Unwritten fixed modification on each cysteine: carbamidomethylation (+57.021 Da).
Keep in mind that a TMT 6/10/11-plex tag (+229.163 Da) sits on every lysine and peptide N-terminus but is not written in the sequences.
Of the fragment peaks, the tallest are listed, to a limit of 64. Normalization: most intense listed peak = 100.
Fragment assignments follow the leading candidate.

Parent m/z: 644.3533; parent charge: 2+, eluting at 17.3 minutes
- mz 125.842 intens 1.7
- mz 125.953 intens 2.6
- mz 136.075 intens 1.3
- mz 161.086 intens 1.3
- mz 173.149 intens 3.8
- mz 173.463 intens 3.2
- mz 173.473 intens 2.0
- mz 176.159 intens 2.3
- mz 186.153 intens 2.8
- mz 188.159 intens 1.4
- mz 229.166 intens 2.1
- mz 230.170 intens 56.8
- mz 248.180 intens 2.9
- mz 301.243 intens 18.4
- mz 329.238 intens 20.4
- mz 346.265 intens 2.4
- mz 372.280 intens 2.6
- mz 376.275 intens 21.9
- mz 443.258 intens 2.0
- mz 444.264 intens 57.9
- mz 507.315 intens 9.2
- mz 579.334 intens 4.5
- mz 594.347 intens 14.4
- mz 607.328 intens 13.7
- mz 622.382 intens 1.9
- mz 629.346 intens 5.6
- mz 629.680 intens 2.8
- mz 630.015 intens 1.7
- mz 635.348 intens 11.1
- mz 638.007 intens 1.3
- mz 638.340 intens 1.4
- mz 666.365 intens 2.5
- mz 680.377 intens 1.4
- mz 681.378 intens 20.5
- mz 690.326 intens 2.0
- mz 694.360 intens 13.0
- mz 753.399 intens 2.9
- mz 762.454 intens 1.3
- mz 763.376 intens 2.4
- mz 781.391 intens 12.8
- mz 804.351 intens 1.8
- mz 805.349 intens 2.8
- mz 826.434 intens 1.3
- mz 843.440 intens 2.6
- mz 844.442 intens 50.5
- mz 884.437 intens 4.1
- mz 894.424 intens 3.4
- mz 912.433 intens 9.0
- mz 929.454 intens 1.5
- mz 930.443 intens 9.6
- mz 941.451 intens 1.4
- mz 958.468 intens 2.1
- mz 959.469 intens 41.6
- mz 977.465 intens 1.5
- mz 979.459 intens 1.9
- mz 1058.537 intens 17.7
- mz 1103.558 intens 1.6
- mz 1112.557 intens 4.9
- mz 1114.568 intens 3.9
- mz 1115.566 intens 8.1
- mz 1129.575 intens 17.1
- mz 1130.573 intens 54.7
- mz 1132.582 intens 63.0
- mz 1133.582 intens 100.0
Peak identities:
ion	m/z
b2	444.264
tag ion	230.170
y5	844.442
y6	959.469
y1	376.275
y4	681.378
b1	329.238
a1	301.243
y3	594.347
b3	607.328
b4	694.360
b5	781.391
p-H2O++	635.348
y2	507.315
b6	912.433
a3	579.334
a6	884.437
b6-H2O	894.424
a5	753.399
a4	666.365
b5-H2O	763.376
y6-H2O	941.451
y5-H2O	826.434
imm Y	136.075
First choice: VDYSSMK
Estimated confidence: firm
Error: -2.0 ppm; Bond coverage: 6 of 6; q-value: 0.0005; Taxon: Chaetomium thermophilum; Residues the ladder does not order: none

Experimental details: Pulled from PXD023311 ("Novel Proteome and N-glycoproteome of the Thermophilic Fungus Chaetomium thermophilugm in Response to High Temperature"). The sample under study is from Thermochaetoides thermophila. Sample conditions: strain: CGMCC 3.17990; material: mycelium; medium: CCM medium; time: 3 days growth; temperature: 30, 50 and 55 °C mixed in one TMT set; fraction: 5. Digestion enzyme: trypsin. MS2 spectra: HCD, acquired on Q Exactive Plus.